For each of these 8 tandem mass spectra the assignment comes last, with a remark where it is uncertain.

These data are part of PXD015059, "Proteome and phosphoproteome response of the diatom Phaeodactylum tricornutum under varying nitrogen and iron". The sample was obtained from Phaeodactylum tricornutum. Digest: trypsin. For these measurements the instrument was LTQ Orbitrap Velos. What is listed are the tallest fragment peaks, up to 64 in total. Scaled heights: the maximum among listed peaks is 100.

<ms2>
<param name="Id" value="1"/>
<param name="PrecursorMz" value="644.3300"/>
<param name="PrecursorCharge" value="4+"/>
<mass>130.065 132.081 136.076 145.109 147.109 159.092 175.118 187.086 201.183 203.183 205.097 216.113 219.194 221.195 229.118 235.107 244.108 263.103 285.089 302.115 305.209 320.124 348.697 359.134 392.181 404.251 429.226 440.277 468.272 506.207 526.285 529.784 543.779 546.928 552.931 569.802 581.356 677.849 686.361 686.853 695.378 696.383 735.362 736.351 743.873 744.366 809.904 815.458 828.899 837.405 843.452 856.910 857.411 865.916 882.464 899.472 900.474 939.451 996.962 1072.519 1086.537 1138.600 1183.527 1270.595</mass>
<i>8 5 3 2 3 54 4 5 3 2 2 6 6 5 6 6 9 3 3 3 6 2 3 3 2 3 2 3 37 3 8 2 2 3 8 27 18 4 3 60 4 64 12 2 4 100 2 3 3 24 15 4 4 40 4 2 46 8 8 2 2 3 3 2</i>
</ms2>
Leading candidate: (+304.21)-YIDFGWDSFSDEEK(+304.21)AR as its M+1 isotope
Confidence in the match: 99%
Other contenders: none
Elemental formula: C103[13C]14H169N27[15N]2O36; Backbone bonds with an ion: 12 of 15; Organism: Phaeodactylum tricornutum
Assignments:
imm Y 136.076
imm W 159.092
y1 175.118
int(FG) 205.097
int(GW-CO) 216.113
int(ID) 229.118
int(SF) 235.107
int(GW) 244.108
int(DF) 263.103
int(WD) 302.115
tag ion 305.209
int(DFG) 320.124
int(GWD) 359.134
y4++ 404.251
y8+++ 429.226
a1 440.277
b1 468.272
y6++ 526.285
y7++ 569.802
b2 581.356
y9-H2O++ 677.849
y9++ 686.853
b3 696.383
y10-H2O++ 735.362
y10++ 744.366
a4 815.458
y11-NH3++ 828.899
y11++ 837.405
b4 843.452
y12-H2O++ 856.910
y12-NH3++ 857.411
y12++ 865.916
b5-H2O 882.464
b5 900.474
y13++ 939.451
y14++ 996.962
y7 1138.600
b8-H2O 1270.595

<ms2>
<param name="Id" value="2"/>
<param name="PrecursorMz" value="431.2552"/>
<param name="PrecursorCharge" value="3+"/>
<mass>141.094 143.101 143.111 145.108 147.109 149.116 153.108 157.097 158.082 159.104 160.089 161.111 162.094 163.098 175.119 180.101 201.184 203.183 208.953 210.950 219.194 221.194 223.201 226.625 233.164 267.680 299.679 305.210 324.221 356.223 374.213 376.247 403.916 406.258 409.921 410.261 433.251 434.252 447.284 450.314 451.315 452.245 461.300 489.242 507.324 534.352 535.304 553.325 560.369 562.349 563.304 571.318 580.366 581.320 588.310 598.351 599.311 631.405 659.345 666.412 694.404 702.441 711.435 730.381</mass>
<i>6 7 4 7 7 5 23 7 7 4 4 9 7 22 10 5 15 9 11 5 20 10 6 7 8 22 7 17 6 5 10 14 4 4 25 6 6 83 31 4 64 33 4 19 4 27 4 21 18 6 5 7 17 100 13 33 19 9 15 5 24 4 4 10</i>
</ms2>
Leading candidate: (+304.21)-AALAAVDQAR as its M+2 isotope
Confidence in the match: 99%
Other contenders: none
Elemental formula: C48[13C]7H96N17[15N]O17; Backbone bonds with an ion: 8 of 9; Organism: Phaeodactylum tricornutum
Assignments:
y1 175.119
tag ion 305.210
y3 374.213
b1 376.247
b2 447.284
y4 489.242
b3 560.369
y5 588.310
b4 631.405
y6 659.345
b5 702.441
y7 730.381

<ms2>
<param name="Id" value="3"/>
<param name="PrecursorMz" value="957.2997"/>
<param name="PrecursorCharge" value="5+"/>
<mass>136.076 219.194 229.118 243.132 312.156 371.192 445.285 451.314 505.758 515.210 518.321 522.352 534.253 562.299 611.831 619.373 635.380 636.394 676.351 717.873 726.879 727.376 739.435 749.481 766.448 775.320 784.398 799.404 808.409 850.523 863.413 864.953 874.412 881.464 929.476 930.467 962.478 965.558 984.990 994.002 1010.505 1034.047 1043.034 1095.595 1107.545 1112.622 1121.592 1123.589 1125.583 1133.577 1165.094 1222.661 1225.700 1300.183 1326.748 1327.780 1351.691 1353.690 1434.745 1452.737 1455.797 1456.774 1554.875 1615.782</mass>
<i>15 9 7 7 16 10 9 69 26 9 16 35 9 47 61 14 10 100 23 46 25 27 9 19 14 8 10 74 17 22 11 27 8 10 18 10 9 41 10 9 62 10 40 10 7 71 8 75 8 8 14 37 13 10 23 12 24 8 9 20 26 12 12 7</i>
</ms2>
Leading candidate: (+304.21)-NVTFDELVETYLEQVVGLVDGGADVLM(+15.99)VETIFDTLNAK(+304.21) as its M+1 isotope
Confidence in the match: 95%
Other contenders: none
Elemental formula: C200[13C]14H342N48[15N]2O70S; Backbone bonds with an ion: 21 of 37; Organism: Phaeodactylum tricornutum
Assignments:
imm Y 136.076
int(VE) 229.118
int(EL) 243.132
int(LEQ) 371.192
y1 451.314
b2 518.321
y2 522.352
int(YLEQ) 534.253
b3 619.373
y3 636.394
y4 749.481
b4 766.448
y5 850.523
b5 881.464
y6 965.558
b6 1010.505
y7-NH3 1095.595
y7 1112.622
b7 1123.589
y19++ 1165.094
b8 1222.661
y8 1225.700
y9 1326.748
b9 1351.691
b10-H2O 1434.745
b10 1452.737
y10 1455.797
y11 1554.875

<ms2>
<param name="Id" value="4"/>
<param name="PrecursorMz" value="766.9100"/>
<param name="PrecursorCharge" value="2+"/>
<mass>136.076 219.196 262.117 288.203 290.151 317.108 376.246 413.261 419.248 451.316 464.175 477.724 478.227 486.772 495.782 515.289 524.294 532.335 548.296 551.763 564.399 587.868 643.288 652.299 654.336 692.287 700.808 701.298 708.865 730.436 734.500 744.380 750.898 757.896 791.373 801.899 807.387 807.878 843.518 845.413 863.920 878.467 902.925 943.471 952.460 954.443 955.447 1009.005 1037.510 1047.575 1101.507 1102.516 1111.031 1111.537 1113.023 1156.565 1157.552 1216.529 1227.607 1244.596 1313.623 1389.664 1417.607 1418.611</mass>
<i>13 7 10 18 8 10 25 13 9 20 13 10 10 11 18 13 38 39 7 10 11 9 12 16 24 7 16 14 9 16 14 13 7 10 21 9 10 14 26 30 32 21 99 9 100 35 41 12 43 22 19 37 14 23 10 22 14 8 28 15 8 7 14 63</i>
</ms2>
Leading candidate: unassigned

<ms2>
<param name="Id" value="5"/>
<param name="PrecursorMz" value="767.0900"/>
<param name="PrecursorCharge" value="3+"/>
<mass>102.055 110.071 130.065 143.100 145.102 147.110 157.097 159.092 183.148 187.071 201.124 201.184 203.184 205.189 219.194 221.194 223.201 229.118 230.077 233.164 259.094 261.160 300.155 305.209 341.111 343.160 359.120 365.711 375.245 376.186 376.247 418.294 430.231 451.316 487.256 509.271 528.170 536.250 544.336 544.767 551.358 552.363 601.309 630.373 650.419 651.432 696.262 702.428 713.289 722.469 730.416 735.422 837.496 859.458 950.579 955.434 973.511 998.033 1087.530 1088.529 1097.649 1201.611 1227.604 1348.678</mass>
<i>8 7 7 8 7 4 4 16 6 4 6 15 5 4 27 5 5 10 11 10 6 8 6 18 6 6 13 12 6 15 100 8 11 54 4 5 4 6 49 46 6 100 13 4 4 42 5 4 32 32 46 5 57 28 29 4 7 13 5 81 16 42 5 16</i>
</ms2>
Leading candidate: (+304.21)-APAWENDLFLDAVTK(+304.21) as its M+1 isotope
Confidence in the match: 99%
Other contenders: none
Elemental formula: C92[13C]14H164N24[15N]2O30; Backbone bonds with an ion: 12 of 14; Organism: Phaeodactylum tricornutum
Assignments:
imm E 102.055
imm W 159.092
int(DA) 187.071
int(VT) 201.124
int(DL) 229.118
int(ND) 230.077
int(LF-CO) 233.164
int(LF) 261.160
int(LDA) 300.155
tag ion 305.209
int(NDL) 343.160
int(END) 359.120
int(DLF) 376.186
b1 376.247
y1 451.316
b3 544.336
y2 552.363
y3 651.432
int(PAWEND) 713.289
y4 722.469
b4 730.416
y5 837.496
b5 859.458
y6 950.579
b7 1088.529
y7 1097.649
b8 1201.611
b9 1348.678

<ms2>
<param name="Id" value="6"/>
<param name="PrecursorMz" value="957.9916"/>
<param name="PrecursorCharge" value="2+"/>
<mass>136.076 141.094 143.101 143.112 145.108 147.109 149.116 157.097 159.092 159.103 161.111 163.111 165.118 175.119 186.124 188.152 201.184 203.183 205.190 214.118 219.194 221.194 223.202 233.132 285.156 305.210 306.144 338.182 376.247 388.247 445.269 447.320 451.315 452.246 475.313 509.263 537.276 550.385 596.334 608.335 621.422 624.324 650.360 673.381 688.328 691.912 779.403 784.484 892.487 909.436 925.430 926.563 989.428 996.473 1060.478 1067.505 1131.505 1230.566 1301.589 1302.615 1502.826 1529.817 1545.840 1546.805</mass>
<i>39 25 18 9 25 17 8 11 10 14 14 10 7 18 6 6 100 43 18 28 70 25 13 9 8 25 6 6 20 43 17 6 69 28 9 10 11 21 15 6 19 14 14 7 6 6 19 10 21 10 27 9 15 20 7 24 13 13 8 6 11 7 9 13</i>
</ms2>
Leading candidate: (+304.21)-M(+15.99)GYW(+15.99)DAAYAVK(+304.21)
Confidence in the match: 45%
Other contenders: something else (confidence 55%)
Assignments:
imm Y 136.076
imm W 159.092
tag ion 305.210
int(AAY) 306.144
b2-CH4SO 445.269
y1 451.315
b1 452.246
b2 509.263
y2 550.385
b3-CH4SO 608.335
y3 621.422
y4 784.484
b5-CH4SO 925.430
y6 926.563
b5 989.428
b6-CH4SO 996.473
b6 1060.478
b7-CH4SO 1067.505
b7 1131.505
b8-CH4SO 1230.566

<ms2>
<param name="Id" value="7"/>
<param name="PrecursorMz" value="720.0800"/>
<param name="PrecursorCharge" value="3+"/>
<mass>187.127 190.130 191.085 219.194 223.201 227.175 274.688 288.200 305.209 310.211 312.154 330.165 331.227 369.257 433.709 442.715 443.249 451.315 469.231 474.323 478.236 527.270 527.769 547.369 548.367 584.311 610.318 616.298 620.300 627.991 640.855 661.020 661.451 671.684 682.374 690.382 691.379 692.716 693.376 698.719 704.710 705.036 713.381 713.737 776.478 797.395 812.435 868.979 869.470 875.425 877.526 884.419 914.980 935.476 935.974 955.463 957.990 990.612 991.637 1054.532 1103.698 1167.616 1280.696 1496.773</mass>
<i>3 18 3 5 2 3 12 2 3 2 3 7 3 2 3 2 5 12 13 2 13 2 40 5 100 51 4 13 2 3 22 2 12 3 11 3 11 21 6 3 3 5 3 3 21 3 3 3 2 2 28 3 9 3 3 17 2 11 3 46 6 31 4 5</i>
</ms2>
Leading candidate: (+304.21)-ESFESAVIITN(+0.98)LPK(+304.21) as its M+1 isotope
Confidence in the match: 90%
Other contenders: none
Elemental formula: C84[13C]14H161N21[15N]2O30; Backbone bonds with an ion: 10 of 13; Organism: Phaeodactylum tricornutum
Assignments:
int(II) 227.175
y2++ 274.688
tag ion 305.209
int(ITN(+0.98)-H2O) 312.154
int(ITN(+0.98)) 330.165
y3++ 331.227
int(IITN(+0.98)) 443.249
y1 451.315
y2 548.367
y3 661.451
p-H2O+++ 713.737
y4 776.478
b4 797.395
y5 877.526
b5 884.419
b6 955.463
y6 990.612
b7 1054.532
y7 1103.698
b8 1167.616
b9 1280.696
b11 1496.773

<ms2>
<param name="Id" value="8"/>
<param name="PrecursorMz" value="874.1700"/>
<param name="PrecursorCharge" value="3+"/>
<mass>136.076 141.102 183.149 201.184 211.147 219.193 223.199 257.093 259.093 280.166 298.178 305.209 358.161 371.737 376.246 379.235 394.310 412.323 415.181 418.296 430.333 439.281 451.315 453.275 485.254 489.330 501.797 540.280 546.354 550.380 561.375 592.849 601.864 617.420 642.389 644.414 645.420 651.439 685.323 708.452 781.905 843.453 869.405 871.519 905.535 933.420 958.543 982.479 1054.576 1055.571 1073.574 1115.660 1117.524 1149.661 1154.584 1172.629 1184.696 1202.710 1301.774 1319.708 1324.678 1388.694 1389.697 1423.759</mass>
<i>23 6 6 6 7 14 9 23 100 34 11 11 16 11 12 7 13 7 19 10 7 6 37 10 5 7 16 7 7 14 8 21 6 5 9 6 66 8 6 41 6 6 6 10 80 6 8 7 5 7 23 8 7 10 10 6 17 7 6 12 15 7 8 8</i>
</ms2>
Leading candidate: (+304.21)-AIGVPYPLSVFVDSYGTVK(+304.21)
Confidence in the match: 99%
Other contenders: none
Elemental formula: C110[13C]14H194N26[15N]2O33; Backbone bonds with an ion: 16 of 18; Organism: Phaeodactylum tricornutum
Assignments:
imm Y 136.076
tag ion 305.209
b1 376.246
y1 451.315
b2 489.330
b3 546.354
y2 550.380
b4 645.420
y3 651.439
y4 708.452
y5 871.519
b6 905.535
y6 958.543
y7-H2O 1055.571
y7 1073.574
b8 1115.660
y8 1172.629
b9-H2O 1184.696
b9 1202.710
b10 1301.774
y9 1319.708